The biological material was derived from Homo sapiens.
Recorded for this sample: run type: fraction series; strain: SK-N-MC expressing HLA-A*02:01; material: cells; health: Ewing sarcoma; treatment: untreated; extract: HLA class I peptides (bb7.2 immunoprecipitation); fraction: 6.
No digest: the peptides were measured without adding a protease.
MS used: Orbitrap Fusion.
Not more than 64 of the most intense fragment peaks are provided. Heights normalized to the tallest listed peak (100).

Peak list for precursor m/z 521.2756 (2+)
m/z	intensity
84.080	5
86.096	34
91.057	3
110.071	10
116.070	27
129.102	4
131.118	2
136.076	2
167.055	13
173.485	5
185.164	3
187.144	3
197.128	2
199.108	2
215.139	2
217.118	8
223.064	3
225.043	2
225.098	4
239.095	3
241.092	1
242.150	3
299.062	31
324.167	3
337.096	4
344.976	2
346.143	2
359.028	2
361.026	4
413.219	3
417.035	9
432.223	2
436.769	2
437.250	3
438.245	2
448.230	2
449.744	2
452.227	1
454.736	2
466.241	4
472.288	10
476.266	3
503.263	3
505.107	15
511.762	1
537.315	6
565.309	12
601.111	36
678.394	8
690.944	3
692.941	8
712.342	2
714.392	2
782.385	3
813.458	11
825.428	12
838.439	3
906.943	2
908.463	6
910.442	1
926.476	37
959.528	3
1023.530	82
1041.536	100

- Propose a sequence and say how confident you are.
  IQSHVIM[+15.9949]TP
Estimated confidence: very high, 99%

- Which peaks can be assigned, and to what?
  86.10	immonium L/I
110.07	immonium H
116.07	y(1)
199.11	y(2)-H2O
217.12	y(2)
242.15	b(2)
324.17	internal SHV
346.14	y(3)-H2O
413.22	b(7)++
437.25	internal SHVI
438.25	a(4)
448.23	b(4)-H2O
452.23	internal QSHV
454.74	b(8)-H2O++
466.24	b(4)
537.32	a(5)
565.31	b(5)
678.39	b(6)
782.39	y(7)-H2O
825.43	b(7)
908.46	b(8)-H2O
910.44	y(8)-H2O
926.48	b(8)
1041.54	parent

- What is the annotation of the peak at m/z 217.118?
  The signal at m/z 217.118 is annotated y(2): the last 2 residues (TP), charge 1+.